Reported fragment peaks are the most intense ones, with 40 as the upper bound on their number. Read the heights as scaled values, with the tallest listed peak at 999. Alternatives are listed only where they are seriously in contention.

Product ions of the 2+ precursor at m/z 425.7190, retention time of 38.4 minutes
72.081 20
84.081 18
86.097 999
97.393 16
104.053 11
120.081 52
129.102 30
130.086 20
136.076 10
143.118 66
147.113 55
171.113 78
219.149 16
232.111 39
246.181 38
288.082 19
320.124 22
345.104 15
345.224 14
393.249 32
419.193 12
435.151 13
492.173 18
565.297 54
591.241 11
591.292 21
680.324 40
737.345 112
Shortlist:
* LGDGDFVK (almost certain, 99%)
PTMs: none
Molecular formula: C38H59N9O13
Matched intensity: 92%
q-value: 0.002
Specificity: one end was not made by the enzyme
Assigned peaks: immonium V 72.081; immonium K-NH3 84.081; immonium L/I 86.097; immonium F 120.081; y1-H2O 129.102; y1-NH3 130.086; a2 143.118; y1 147.113; b2 171.113; y2 246.181; int(DGD) 288.082; int(GDF) 320.124; int(GDGD) 345.104; y3 393.249; int(GDFV) 419.193; int(DGDF) 435.151; y5 565.297; y6 680.324; y7 737.345

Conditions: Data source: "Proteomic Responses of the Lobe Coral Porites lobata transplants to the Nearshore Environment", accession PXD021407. The sample originates from Porites lobata. Conditions of this sample: material: coral fragment; extract: host S9 post-mitochondrial protein fraction, tryptic digest. enzyme=trypsin. The peptide ions were fragmented by HCD; the mass spectrometer was Q Exactive.